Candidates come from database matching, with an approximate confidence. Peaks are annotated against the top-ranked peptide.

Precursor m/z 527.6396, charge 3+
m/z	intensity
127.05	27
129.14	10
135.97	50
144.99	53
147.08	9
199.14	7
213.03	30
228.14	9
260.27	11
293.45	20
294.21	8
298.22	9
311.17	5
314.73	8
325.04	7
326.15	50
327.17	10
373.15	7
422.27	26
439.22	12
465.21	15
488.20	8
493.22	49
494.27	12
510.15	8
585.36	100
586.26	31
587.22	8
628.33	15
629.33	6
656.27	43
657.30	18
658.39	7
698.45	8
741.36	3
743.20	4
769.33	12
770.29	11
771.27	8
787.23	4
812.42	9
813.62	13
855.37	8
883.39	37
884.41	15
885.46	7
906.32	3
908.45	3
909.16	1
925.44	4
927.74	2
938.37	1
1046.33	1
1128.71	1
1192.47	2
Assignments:
y1-H2O	129.14
imm Y	135.97
y1	147.08
y2	260.27
y5++	293.45
y3	373.15
b4	422.27
a5	465.21
y4	488.20
b5	493.22
b5 isotope	494.27
y5	585.36
y5 isotope	586.26
a6	628.33
b6	656.27
b6 isotope	657.30
y6	698.45
b7	769.33
y7	812.42
b8	883.39
b8 isotope	884.41
y8-NH3	908.45
y8	925.44
Possible peptides:
  PPVQAYLNIPDIIK - 99%
Mods: none | Theoretical neutral mass: 1579.8974 Da | Mass error: -0.3 ppm | Protein: Pyruvate carboxylase (LOC108715122, A0A1L8GCZ4) | Protein's organism: Xenopus laevis | Measured neutral mass: 1579.897 Da | Termini: one end was not made by the enzyme

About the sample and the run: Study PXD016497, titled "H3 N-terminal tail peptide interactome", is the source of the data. This one is from Xenopus laevis. Recorded for this sample: material: egg extract; extract: biotinylated H3.3 N-terminal tail peptide pull-down, streptavidin beads. The proteins had been digested by trypsin. Instrument used: Orbitrap Fusion. Fragmentation used: HCD. Fragments were measured at unit resolution, so match them within 0.5 m/z.